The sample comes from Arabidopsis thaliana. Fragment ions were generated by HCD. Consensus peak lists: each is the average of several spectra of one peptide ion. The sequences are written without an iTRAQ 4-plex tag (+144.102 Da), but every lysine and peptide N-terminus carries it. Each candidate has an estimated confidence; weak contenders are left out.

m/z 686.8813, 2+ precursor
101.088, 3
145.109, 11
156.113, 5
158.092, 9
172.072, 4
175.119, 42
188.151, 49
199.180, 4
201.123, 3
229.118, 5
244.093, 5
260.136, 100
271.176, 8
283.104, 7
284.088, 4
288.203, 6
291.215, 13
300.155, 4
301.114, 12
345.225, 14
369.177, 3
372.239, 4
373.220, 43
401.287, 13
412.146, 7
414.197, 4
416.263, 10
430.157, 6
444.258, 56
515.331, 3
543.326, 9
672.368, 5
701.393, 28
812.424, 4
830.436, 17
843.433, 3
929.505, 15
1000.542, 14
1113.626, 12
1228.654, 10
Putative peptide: DLAVEGNEIIR (almost certain)
Molecular formula: C56[13C]3H101N16[15N]O20
Calculated mass: 1371.7480 Da
Explained intensity: 82%
Backbone bonds with an ion: 9 of 10
From protein: Ribulose bisphosphate carboxylase large chain (rbcL, O03042)
Peak labels: 145.11 tag ion, 158.09 y1-NH3, 172.07 int. GN, 175.12 y1, 201.12 int. VE-CO, 229.12 int. VE, 244.09 int. NE, 260.14 b1, 271.18 y2-NH3, 283.10 int. EGN-H2O, 288.20 y2, 300.16 int. AVE, 301.11 int. EGN, 345.23 a2, 373.22 b2, 401.29 y3, 414.20 int. GNEI, 416.26 a3, 430.16 int. EGNE, 444.26 b3, 515.33 a4, 543.33 b4, 672.37 b5, 701.39 y6, 812.42 y7-H2O, 830.44 y7, 843.43 b7, 929.51 y8, 1000.54 y9, 1113.63 y10